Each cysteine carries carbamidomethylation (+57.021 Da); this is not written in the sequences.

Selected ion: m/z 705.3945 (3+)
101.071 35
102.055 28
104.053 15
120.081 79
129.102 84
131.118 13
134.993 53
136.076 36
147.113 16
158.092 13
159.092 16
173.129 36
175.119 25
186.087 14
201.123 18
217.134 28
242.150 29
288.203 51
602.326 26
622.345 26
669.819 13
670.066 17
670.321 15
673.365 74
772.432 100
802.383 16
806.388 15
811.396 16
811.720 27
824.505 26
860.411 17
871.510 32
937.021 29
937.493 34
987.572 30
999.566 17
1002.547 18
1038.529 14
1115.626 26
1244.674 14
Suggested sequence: LQALRELYQQVVAQADLR (confident)
Modifications: none
Chemical formula: C93H156N28O28
Calculated monoisotopic mass: 2113.1644 Da
Precursor error: -1.3 ppm
Intensity explained: 51%
Cleavages seen: 10 of 17
Neutral mass: 2113.162 Da
Labelled peaks: Q immonium = 101.071, E immonium = 102.055, Y immonium = 136.076, y1-NH3 = 158.092, y1 = 175.119, b2 = 242.150, y2 = 288.203, y5 = 602.326, b10++ = 622.345, y6 = 673.365, y7 = 772.432, b7 = 824.505, y8 = 871.510, y16++ = 937.021, b8 = 987.572, y9 = 999.566, b9 = 1115.626

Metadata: The sample is from Homo sapiens. Sample details: run type: fraction series; material: ureter tissue; clinical group: healthy; extract: whole tissue protein extract, OFFGel isoelectric focusing prefractionation, tryptic digest; method: Q Exactive, 120 min reversed-phase gradient, DDA; fraction: OFFGel fraction 2. Proteolysis was carried out with trypsin. Fragment ions were generated by HCD.